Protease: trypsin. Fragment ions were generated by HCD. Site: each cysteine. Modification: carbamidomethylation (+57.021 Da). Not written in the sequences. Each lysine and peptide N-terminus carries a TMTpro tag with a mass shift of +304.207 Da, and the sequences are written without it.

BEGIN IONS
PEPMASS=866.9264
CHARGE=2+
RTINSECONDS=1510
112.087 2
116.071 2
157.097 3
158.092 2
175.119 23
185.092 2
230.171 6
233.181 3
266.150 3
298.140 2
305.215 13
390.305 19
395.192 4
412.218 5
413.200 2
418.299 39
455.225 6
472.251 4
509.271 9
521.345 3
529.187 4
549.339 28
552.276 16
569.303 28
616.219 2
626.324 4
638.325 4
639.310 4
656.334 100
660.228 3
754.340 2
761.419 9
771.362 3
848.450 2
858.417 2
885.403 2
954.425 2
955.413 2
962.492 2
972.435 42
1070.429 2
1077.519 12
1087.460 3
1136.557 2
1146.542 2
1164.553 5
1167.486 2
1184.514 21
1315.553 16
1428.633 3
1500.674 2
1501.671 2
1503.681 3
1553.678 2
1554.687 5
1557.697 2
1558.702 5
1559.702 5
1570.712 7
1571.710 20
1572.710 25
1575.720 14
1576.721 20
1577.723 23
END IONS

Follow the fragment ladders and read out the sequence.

Charge 2+ and m/z 866.9264 put the neutral mass of the precursor at 1731.838 Da.

The y ladder begins at 19.018 (water plus a proton) and is read from the C-terminus:
y1 175.119: +156.101 = R
y? 472.251: +297.132 = an open gap
y? 569.303: +97.052 = P
y? 656.334: +87.031 = S
y? 771.362: +115.028 = D
y? 885.403: +114.041 = N
y? 972.435: +87.032 = S
y? 1087.460: +115.025 = D
y? 1184.514: +97.054 = P
y? 1315.553: +131.039 = M
How far from the last y ion to MH+? 417.29 = L/I with the terminal +304.21

From a start of one proton (1.007), the b ions read from the N-terminal end:
b1 418.299: +417.292 = L/I with the terminal +304.21
b2 549.339: +131.040 = M
b4 761.419: +212.080 = tentatively D + P, order unknown
b5 848.450: +87.031 = S
b6 962.492: +114.042 = N
b7 1077.519: +115.027 = D
b8 1164.553: +87.034 = S

What the steps support is LMPDSNDSP<297.132>R; they leave the rest open. Leu and Ile weigh the same, so both are written L.

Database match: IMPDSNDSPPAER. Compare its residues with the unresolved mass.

297.132 = PAE (calculated 297.132)
The whole peptide comes to 1731.842 Da, against 1731.838 measured.

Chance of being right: 99%
Peak annotations: [(656.33, "y6"), (972.44, "y9"), (418.30, "b1"), (569.30, "y5"), (549.34, "b2"), (175.12, "y1"), (1184.51, "y11"), (390.31, "a1"), (1315.55, "y12"), (552.28, "y5-NH3"), (305.22, "whole tag"), (1077.52, "b7"), (761.42, "b4"), (455.23, "y4-NH3"), (1164.55, "b8"), (638.33, "y6-H2O"), (472.25, "y4"), (529.19, "internal PDSND"), (639.31, "y6-NH3"), (395.19, "internal PPAE"), (1087.46, "y10"), (771.36, "y7"), (521.35, "a2"), (157.10, "internal SP-CO"), (266.15, "internal PPA"), (858.42, "p-NH3 2+"), (185.09, "internal SP"), (1070.43, "y10-NH3"), (1146.54, "b8-H2O"), (848.45, "b5"), (158.09, "y1-NH3"), (954.43, "y9-H2O"), (885.40, "y8"), (1167.49, "y11-NH3"), (754.34, "y7-NH3"), (298.14, "internal PAE"), (112.09, "immonium R-NH3"), (1136.56, "a8"), (955.41, "y9-NH3"), (616.22, "internal PDSNDS"), (962.49, "b6")]